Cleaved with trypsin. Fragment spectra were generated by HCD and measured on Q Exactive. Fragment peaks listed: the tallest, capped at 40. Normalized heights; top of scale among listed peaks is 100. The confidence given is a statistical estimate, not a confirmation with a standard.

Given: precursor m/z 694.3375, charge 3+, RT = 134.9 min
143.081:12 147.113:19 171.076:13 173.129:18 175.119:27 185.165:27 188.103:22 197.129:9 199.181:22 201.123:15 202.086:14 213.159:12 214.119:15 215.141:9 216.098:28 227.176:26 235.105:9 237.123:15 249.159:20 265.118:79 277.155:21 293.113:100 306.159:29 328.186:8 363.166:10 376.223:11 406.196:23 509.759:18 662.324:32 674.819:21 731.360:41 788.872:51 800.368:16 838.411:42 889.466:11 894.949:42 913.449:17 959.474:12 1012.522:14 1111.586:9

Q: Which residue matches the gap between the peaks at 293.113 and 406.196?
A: The peaks are 113.083 apart, matching leucine or isoleucine (L/I) with residue mass 113.084.

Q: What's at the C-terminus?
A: R (arginine).

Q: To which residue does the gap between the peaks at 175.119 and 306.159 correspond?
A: Gap 131.040: methionine (M), residue mass 131.040.

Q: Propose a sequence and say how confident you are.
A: YELVDISQDNALREEMR, high, 99%

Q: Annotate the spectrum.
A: 175.12 y1, 306.16 y2, 509.76 y8(2+), 674.82 y11(2+), 731.36 y12(2+), 788.87 y13(2+), 838.41 y14(2+), 894.95 y15(2+), 959.47 y16(2+), 293.11 b2, 406.20 b3, 265.12 a2, 173.13 int. IS-28, 185.17 int. LV-28, 188.10 int. SQ-28, 201.12 int. IS, 213.16 int. LV, 216.10 int. SQ, 328.19 int. LVD

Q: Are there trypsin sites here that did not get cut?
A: Yes: after R13 (1 in all).